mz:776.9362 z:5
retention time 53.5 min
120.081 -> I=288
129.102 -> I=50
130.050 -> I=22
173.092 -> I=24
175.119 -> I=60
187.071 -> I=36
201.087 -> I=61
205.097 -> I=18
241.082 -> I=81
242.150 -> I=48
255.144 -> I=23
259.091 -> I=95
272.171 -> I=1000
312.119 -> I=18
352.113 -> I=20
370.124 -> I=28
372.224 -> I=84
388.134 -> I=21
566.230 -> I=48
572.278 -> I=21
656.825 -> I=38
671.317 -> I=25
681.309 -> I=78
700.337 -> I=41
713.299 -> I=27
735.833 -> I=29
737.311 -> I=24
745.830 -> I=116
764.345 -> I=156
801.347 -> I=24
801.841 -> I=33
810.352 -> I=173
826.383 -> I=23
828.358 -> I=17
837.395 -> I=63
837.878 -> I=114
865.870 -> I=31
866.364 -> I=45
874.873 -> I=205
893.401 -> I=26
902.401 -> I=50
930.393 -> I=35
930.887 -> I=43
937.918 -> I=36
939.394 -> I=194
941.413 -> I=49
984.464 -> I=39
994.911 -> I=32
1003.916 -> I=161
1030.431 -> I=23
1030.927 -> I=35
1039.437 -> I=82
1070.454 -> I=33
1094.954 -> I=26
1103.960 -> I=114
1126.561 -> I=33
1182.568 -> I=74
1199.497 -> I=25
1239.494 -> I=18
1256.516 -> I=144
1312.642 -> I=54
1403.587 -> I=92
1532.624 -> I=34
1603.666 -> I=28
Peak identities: y1+ 175.119, y2+ 272.171, y5+ 572.278, y6+ 700.337, y7+ 837.395, y8+ 984.464, y11++ 671.317, y12++ 735.833, y13++ 764.345, y14++ 837.878, y15++ 902.401, y16++ 937.918, b12++ 681.309, b13++ 745.830, b14++ 810.352, b15++ 874.873, b16++ 939.394, b17++ 1003.916, b18++ 1039.437, b19++ 1103.960, y2-NH3+ 255.144, y15-H2O++ 893.401, b13-NH3++ 737.311, b14-H2O++ 801.347, b14-NH3++ 801.841, b15-H2O++ 865.870, b15-NH3++ 866.364, b16-H2O++ 930.393, b16-NH3++ 930.887, b17-H2O++ 994.911, b18-H2O++ 1030.431, b18-NH3++ 1030.927, b19-H2O++ 1094.954, int. EA-CO 173.092, int. GE 187.071, int. EA 201.087, int. FG 205.097, int. EE-H2O 241.082, int. EE 259.091, int. EEE-H2O 370.124, int. EEE 388.134, imm. F 120.081
First choice: KSSVMRENENGEEEEEEAEFGEEDLFHQQGDPR
P(correct): 99%
PTMs: none | Elemental formula: C159H238N46O66S | Calculated monoisotopic mass: 3879.6402 Da | Mass error: +1.1 ppm | Explained intensity: 80% | Bonds covered: 17 of 32 | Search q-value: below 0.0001 | Protein match: Lamin-B2 (LMNB2, Q03252) | Residues: 579-611 | Measured neutral mass: 3879.645 Da
Probable second peptide in the scan: LQWFQNHLDPQK, charge 2, m/z 777.40; its peaks: b2+ 242.150, y3+ 372.224, y9+ 1126.561, b9+ 1182.568, y10+ 1312.642

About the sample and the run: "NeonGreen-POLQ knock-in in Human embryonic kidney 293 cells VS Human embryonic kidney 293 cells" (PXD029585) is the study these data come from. The sample derives from Homo sapiens. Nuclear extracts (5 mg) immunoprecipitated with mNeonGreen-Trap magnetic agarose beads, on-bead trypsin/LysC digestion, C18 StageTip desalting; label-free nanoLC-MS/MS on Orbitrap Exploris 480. Experimental condition: strain: HEK-293T; material: nuclear extract; extract: mNeonGreen-Trap immunoprecipitation. Proteins were cut into peptides with trypsin. Mass spectrometer Orbitrap Exploris 480, fragmentation HCD.